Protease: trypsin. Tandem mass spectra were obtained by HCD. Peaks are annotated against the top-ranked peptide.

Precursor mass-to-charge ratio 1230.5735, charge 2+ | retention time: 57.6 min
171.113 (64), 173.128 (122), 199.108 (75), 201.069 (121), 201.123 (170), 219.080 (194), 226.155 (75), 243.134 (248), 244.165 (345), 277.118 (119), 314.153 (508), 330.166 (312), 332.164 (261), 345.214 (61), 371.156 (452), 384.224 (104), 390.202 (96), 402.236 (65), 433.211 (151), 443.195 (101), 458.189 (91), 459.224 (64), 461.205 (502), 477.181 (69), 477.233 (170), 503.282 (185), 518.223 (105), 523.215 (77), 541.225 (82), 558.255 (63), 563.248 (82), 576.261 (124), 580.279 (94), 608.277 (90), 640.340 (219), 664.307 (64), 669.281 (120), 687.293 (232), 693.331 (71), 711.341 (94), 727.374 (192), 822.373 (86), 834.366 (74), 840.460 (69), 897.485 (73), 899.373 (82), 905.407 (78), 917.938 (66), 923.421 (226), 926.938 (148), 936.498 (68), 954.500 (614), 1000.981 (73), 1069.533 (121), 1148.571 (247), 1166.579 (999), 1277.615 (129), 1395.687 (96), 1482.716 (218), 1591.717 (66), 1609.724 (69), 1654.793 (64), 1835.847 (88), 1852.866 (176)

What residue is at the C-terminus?
The residue is lysine (K).

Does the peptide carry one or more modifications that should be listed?
Yes, modified as follows: deamidation on N14.

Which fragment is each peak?
244.165: y2+, 345.214: y3+, 402.236: y4+, 503.282: y5+, 640.340: y6+, 727.374: y7+, 840.460: y8+, 897.485: y9+, 954.500: y10+, 1069.533: y11+, 1166.579: y12+, 1395.687: y14+, 1482.716: y15+, 1852.866: y19+, 926.938: y19++, 219.080: b2+, 332.164: b3+, 461.205: b4+, 608.277: b5+, 226.155: y2-H2O+, 384.224: y4-H2O+, 936.498: y10-H2O+, 1148.571: y12-H2O+, 1277.615: y13-NH3+, 1835.847: y19-NH3+, 917.938: y19-H2O++, 201.069: b2-H2O+, 314.153: b3-H2O+, 443.195: b4-H2O+, 433.211: a4+, 580.279: a5+, 171.113: int GL, 173.128: int SL-CO, 199.108: int PT, 201.123: int SL, 243.134: int LE, 277.118: int EF, 330.166: int SLE, 371.156: int PTGD, 390.202: int LEF, 458.189: int PTGDS, 477.233: int SLEF

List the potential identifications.
MSLEFPTGDSTQPN(deam)GGLSHTGTPK [very high]

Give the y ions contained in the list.
y2, y3, y4, y5, y6, y7, y8, y9, y10, y11, y12, y14, y15 and y19.

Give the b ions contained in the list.
b2, b3, b4 and b5.